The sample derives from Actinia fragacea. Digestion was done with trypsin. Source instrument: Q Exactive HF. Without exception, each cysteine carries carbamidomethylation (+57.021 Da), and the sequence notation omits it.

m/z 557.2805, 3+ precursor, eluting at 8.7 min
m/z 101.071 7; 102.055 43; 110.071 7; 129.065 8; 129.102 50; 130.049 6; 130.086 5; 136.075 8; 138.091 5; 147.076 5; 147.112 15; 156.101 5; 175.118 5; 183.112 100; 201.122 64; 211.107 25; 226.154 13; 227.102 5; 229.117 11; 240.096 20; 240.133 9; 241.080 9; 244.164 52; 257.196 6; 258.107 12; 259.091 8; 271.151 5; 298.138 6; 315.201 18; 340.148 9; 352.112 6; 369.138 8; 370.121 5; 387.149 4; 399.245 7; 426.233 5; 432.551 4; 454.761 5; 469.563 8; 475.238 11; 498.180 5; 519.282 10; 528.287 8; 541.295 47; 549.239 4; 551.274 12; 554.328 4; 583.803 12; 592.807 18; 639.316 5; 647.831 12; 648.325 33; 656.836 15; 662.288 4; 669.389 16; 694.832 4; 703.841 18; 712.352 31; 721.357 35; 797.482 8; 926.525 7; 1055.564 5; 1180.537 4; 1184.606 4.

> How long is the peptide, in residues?
A total of 14 residues.

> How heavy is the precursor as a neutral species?
In daltons, 1668.820, from (m/z − 1.00728) × 3.

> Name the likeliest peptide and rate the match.
1) EVEQEEEKKPEAPK, probability 0.99

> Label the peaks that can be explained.
  101.071 imm. Q
  102.055 a1
  129.102 y1-H2O
  130.086 y1-NH3
  147.112 y1
  201.122 a2
  211.107 b2-H2O
  226.154 y2-H2O
  227.102 internal PE
  229.117 b2
  240.096 internal EQ-H2O
  241.080 internal EE-H2O
  244.164 y2
  257.196 internal KK
  258.107 internal EQ
  259.091 internal EE
  271.151 y5(2+)
  298.138 internal PEA
  315.201 y3
  340.148 b3-H2O
  369.138 internal EQE-H2O
  387.149 internal EQE
  399.245 y7(2+)
  426.233 y4-H2O
  454.761 y8-H2O(2+)
  519.282 y9-H2O(2+)
  528.287 y9(2+)
  541.295 y5
  551.274 precursor-H2O(3+)
  583.803 y10-H2O(2+)
  592.807 y10(2+)
  647.831 y11-H2O(2+)
  648.325 y11-NH3(2+)
  656.836 y11(2+)
  669.389 y6
  712.352 y12-H2O(2+)
  721.357 y12(2+)
  797.482 y7
  926.525 y8
  1055.564 y9
  1184.606 y10

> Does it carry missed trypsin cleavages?
1 missed, following K8.

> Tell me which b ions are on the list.
b2.

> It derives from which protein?
Band 4.1-like protein 1 isoform X1 (LOC116298809, A0A6P8IC53, Actinia tenebrosa), residues 388 to 401.